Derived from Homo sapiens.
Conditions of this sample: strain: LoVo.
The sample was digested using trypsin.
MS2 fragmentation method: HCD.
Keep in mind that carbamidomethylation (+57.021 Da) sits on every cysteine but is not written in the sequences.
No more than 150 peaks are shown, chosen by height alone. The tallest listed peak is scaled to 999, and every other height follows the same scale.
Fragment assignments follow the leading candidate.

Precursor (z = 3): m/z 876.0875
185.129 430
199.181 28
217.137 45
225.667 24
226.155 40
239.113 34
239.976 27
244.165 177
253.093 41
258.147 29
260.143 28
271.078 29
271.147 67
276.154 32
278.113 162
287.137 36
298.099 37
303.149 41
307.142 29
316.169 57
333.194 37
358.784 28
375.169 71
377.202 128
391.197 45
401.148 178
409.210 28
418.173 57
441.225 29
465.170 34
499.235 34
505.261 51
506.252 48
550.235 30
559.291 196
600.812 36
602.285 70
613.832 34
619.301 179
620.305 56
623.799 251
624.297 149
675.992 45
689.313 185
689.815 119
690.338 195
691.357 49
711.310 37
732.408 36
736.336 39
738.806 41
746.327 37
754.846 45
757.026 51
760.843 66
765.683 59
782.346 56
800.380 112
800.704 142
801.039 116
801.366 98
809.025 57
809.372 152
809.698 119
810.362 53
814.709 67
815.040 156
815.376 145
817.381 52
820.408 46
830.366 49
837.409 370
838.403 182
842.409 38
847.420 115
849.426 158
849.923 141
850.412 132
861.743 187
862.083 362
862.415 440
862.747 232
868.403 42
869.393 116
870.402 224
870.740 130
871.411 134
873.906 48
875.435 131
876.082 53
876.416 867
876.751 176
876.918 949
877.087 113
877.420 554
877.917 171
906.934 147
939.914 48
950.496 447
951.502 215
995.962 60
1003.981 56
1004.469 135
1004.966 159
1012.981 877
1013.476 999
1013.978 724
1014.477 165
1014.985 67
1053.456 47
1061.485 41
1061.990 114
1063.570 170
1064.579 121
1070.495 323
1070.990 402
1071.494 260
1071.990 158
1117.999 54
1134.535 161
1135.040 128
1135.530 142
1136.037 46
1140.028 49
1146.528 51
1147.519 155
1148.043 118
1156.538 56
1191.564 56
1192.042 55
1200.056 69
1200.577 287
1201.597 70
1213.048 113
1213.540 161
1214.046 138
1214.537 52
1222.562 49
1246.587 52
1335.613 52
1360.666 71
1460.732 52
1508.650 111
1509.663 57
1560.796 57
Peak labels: 276.154 y2+ +EK; 377.202 y3+ +T; 505.261 y4+ +Q; 619.301 y5+ +N; 690.338 y6+ +A; 837.409 y7+ +F; 950.496 y8+ +L; 1063.570 y9+ +L; 600.812 y10++ +H; 1360.666 y11+ +C; 1560.796 y13+ +TV; 849.426 y14++ +H; 906.934 y15++ +D; 1012.981 y17++ +PD; 1070.495 y18++ +D; 1134.535 y19++ +K; 1200.056 y20++ +M; 602.285 b5+; 782.346 b13++; 1004.469 b17++; 1061.485 b18++ +N; 258.147 y2-H2O+; 1003.981 y17-H2O++; 1061.990 y18-NH3++; 1191.564 y20-NH3++; 830.366 b14-NH3++; 995.962 b17-NH3++; 870.402 precursor-NH3+++; 876.082 precursor+++; 239.113 int HT; 253.093 int DH; 260.143 int MK; 375.169 int MKD; 465.170 int PDDH; 620.305 y5+ isotope; 849.923 y14++ isotope; 870.740 precursor-NH3+++ isotope; 951.502 y8+ isotope; 1004.966 b17++ isotope; 1013.476 y17++ isotope; 1013.978 y17++ 2nd isotope; 1014.477 y17++ 3rd isotope; 1064.579 y9+ isotope; 1070.990 y18++ isotope; 1071.494 y18++ 2nd isotope; 1071.990 y18++ 3rd isotope; 1135.040 y19++ isotope
ID: (carb)-AIMKDPDDHTVCHLLFANQTEK
Est. probability: 98%
Not ruled out: none close
Modified residues: carbamylation on the N-terminus; Molecular formula: C112H176N32O37S2; Monoisotopic mass: 2625.2316 Da; Precursor error: +3.5 ppm; Explained intensity: 42%; Backbone bonds with an ion: 17 of 21; Source protein: NADH-cytochrome b5 reductase 3 (CYB5R3, P00387); Species: Homo sapiens; Measured neutral mass: 2625.241 Da; Residues whose order the peaks leave open: A1-I2, P6-D7, T10-V11, E21-K22